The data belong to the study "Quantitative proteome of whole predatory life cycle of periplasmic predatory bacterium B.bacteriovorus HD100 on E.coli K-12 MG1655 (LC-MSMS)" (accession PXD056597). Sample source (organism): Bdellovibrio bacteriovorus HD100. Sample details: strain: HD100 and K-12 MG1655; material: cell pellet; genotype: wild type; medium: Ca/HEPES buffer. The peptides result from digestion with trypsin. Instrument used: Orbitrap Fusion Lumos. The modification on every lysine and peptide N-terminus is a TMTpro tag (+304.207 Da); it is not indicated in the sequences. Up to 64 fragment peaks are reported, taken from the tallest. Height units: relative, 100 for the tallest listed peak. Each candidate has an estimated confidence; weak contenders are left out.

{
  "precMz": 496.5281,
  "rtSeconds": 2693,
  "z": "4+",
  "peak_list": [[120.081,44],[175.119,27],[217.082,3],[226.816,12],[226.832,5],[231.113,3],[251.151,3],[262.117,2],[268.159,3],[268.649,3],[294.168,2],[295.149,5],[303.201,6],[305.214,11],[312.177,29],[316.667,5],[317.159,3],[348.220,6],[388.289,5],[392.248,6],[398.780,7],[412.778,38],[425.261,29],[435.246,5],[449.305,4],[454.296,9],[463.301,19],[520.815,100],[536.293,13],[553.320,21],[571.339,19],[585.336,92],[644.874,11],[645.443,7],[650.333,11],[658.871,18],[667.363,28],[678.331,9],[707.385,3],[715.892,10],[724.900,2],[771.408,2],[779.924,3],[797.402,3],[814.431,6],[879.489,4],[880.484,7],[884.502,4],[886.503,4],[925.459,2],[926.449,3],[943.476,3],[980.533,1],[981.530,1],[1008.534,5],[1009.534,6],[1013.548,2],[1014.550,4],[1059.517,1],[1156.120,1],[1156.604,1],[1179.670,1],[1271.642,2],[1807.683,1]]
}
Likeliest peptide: SKTDEFNQLHR (near certain)
Calculated mass: 1982.0831 Da | Error: +0.1 ppm | Bond coverage: 10 of 10 | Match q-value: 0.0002 | Protein: Uncharacterized protein (Bd0641, Q6MQ44) | Residues: 365-375
Interpreted peaks:
120.081 imm. F
175.119 y1+
217.082 internal TD
251.151 internal LH
262.117 internal FN
268.649 y4-NH3++
294.168 y2-H2O+
295.149 y2-NH3+
305.214 cleaved tag
312.177 y2+
392.248 b1+
412.778 b2++
425.261 y3+
454.296 b3-H2O++
463.301 b3++
520.815 b4++
536.293 y4-NH3+
553.320 y4+
585.336 b5++
650.333 y5-NH3+
658.871 b6++
667.363 y5+
707.385 b7-NH3++
715.892 b7++
771.408 b8-NH3++
779.924 b8++
797.402 y6-NH3+
814.431 y6+
925.459 y7-H2O+
926.449 y7-NH3+
943.476 y7+